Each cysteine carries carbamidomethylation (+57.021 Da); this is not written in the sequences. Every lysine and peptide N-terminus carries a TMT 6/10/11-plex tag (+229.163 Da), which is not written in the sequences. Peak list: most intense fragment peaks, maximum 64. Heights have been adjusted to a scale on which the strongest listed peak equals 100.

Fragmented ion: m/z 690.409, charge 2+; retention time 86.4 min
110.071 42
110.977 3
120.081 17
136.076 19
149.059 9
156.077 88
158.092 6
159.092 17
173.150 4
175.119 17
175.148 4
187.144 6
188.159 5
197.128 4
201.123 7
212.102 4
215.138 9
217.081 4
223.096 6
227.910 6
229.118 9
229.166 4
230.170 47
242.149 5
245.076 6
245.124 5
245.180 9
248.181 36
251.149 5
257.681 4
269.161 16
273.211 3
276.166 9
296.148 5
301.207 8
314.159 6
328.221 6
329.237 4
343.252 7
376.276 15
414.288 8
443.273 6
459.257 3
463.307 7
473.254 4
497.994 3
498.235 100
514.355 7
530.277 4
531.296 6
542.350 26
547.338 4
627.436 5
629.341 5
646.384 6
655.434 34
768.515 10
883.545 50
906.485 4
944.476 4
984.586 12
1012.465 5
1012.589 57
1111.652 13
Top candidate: ALQLLDEVLH
Reliability: 0.99
Mods: only the fixed ones; Chemical formula: C60[13C]4H107N14[15N]O18; Calculated monoisotopic mass: 1378.8023 Da; Explained intensity: 53%; Bond coverage: 9 of 9; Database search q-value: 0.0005; Residues whose order the peaks leave open: none
Explained peaks: y1 +H (156.077), y2 +L (269.161), b1 +A (301.207), b2 +L (414.288), b3 +Q (542.350), b4 +L (655.434), b5 +L (768.515), b6 +D (883.545), b7 +E (1012.589), b8 +V (1111.652), y2-H2O (251.149), a1 (273.211), a3 (514.355), a4 (627.436), a7 (984.586), internal-LD-CO (201.123), internal-DE-CO (217.081), internal-LD (229.118), internal-LQ (242.149), internal-DE (245.076), Imm-H (110.071), tag ion (230.170)

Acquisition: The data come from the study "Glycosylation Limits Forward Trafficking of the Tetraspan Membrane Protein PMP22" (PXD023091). Taxonomy: Homo sapiens. Sample details: strain: HEK293; material: cell lysate; treatment: anti-myc co-immunoprecipitation (PMP22 bait); extract: anti-myc immunoprecipitate; method: TMT 6-plex, MudPIT LC-MS/MS. Proteolysis was carried out with trypsin. Fragmented by HCD.